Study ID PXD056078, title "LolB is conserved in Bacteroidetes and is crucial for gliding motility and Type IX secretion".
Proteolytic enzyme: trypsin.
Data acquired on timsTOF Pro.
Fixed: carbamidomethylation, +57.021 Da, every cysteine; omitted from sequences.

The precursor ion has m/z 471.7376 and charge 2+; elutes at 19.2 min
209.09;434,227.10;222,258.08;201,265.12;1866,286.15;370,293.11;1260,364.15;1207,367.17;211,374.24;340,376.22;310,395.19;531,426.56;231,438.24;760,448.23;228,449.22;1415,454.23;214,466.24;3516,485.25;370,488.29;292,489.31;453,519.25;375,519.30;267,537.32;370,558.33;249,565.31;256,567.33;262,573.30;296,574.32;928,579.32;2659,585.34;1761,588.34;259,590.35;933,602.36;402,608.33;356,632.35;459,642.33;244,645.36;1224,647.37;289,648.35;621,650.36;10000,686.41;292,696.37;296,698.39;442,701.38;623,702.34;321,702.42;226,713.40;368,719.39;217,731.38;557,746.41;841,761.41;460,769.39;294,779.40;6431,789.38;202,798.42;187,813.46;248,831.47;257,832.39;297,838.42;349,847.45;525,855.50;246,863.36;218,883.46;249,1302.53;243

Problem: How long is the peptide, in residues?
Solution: The peptide is 7 residues long.

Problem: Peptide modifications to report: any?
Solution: No, none.

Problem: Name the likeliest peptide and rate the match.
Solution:
1. YEALYQR (very strong)

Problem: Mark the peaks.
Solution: 650.36 is y5; 779.40 is y6; 466.24 is y3; 579.32 is y4; 265.12 is a2; 449.22 is y3-NH3; 293.11 is b2; 364.15 is b3; 286.15 is y2-NH3

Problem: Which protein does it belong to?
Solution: N-acetyl-alpha-D-glucosaminyl L-malate synthase BshA (SAMN05444388_10250, A0A1M5IEC5), residues 365 to 371.